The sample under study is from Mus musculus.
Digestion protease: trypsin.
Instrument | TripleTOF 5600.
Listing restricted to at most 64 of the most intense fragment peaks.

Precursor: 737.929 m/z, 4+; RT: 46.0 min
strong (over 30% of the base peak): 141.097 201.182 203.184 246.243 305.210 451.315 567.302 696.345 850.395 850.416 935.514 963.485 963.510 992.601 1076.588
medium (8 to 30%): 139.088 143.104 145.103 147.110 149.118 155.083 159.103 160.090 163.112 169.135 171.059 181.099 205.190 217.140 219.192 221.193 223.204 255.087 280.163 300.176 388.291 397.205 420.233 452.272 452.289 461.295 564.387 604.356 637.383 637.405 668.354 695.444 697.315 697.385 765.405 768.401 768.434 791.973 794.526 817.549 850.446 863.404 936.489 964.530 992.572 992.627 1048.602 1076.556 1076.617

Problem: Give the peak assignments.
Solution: y1 +K[iTRAQ8plex] (451.315) | y3 +ML (695.444) | y4 +V (794.526) | y6 +PT (992.601) | b1 +[iTRAQ8plex]-F (452.289) | b2 +D (567.302) | b3 +E (696.345) | b5 +PG (850.416) | b6 +L (963.510) | b7 +I (1076.588) | a3 (668.354) | a6 (935.514) | int. EPGL (397.205) | int. MGFK[iTRAQ8plex] (768.434) | cleaved tag (305.210)

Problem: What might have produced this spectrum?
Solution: [iTRAQ8plex]-FDEPGLILMGFK[iTRAQ8plex]PTVMLK[iTRAQ8plex]
Certainty: high, 99%
Other candidates: none in contention

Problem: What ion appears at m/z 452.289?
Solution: The peak at m/z 452.289 belongs to b1, i.e. the first residue (F), charge 1+.